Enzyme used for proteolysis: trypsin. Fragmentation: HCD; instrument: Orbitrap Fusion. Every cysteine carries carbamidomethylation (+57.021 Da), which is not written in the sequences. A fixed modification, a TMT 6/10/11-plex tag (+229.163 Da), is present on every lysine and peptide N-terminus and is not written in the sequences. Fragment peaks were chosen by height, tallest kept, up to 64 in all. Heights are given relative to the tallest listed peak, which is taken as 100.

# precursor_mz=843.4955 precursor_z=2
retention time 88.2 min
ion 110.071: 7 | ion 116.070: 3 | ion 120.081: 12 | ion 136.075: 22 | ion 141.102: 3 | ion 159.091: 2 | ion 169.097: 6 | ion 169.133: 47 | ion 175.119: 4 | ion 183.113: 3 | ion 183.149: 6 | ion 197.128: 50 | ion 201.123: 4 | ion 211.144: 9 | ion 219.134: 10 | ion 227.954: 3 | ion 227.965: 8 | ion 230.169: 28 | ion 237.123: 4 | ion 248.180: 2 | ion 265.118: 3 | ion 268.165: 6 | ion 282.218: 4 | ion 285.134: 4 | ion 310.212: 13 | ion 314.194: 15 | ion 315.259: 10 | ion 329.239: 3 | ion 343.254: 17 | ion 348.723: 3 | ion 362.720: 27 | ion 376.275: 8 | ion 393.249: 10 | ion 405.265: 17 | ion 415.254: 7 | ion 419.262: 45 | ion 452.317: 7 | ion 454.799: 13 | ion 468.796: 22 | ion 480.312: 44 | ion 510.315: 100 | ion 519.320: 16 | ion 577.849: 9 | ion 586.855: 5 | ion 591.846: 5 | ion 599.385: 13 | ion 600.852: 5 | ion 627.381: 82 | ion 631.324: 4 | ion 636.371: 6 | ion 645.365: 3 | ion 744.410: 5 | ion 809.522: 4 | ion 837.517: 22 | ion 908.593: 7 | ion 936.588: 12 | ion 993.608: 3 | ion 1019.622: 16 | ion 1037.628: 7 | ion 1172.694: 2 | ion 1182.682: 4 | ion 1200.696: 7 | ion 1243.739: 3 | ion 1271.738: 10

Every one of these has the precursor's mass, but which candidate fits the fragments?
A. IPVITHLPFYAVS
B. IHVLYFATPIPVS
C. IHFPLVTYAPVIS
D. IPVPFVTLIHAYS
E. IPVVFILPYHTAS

Answer: C, IHFPLVTYAPVIS. Ion types: b and y; matched: 1 for A, 5 for B, 14 for C, 1 for D and 1 for E.

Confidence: 0.99
Marked peaks:
510.315 → b7-H2O^2
627.381 → b3
197.128 → internal PV
169.133 → internal PV-CO
480.312 → b2
230.169 → whole tag
468.796 → b6^2
136.075 → Imm-Y
837.517 → b5
343.254 → b1
519.320 → b7^2
1019.622 → b7-H2O
310.212 → internal PLV
599.385 → a3
936.588 → b6
120.081 → Imm-F
219.134 → y2
1271.738 → b9
315.259 → a1
211.144 → internal PL
415.254 → y4
1037.628 → b7
110.071 → Imm-H
1200.696 → b8
908.593 → a6
452.317 → a2
169.097 → internal AP
268.165 → internal APV
183.149 → internal PL-CO
636.371 → b9^2
600.852 → b8^2
591.846 → b8-H2O^2
237.123 → internal TY-CO
809.522 → a5
201.123 → y2-H2O
1182.682 → b8-H2O
285.134 → internal HF
141.102 → internal AP-CO
265.118 → internal TY
1243.739 → a9
1172.694 → a8